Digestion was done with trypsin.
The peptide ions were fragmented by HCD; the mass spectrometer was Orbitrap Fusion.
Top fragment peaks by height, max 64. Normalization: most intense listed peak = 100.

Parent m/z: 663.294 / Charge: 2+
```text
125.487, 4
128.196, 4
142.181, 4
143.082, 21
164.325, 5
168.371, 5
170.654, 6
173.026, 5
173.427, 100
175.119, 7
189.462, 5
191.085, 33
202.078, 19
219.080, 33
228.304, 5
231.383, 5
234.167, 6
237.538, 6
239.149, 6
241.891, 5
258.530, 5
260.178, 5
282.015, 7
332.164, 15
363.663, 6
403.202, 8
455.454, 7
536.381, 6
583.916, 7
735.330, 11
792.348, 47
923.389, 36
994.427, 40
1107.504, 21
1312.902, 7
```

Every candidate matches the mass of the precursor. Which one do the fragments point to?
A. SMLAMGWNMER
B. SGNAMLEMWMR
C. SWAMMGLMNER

Answer: A
Compare the matched b and y ions: 9 for A, 1 for B and 1 for C.

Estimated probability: 99%
What each peak is: y1 175.12, a2 191.09, b2 219.08, b3 332.16, b4 403.20, y5 735.33, y6 792.35, y7 923.39, y8 994.43, y9 1107.50